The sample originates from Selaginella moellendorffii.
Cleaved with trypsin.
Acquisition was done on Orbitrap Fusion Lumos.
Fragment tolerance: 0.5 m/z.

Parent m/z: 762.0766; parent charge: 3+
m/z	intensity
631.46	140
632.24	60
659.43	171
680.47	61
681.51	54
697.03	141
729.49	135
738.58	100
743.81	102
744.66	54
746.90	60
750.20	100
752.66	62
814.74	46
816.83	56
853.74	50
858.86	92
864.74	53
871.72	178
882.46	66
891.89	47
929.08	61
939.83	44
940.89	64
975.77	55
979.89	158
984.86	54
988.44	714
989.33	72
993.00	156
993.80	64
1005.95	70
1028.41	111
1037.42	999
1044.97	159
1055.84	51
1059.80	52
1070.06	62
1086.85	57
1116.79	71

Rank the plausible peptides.
VPLPDFFQDGIALGAFHAIQK [0.99]

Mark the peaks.
ion	m/z
y18 3+	659.43
y19 3+	697.03
y20 3+	729.49
y6	743.81
y6 iso1	744.66
y7	814.74
y8	871.72
y17 2+	939.83
y9	984.86
y18 2+	988.44
b19 2+	1005.95
y19 2+	1044.97
y10	1055.84
b9	1059.80
b10	1116.79

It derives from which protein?
Uncharacterized protein AIR3L1-2 (AIR3L1-2, D8RND3), residues 261 to 281 (shared; other genes: 1).

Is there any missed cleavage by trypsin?
Zero missed sites.

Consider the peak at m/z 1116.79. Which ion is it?
m/z 1116.79 is due to b10, that is, the first 10 residues (VPLPDFFQDG), charge 1+.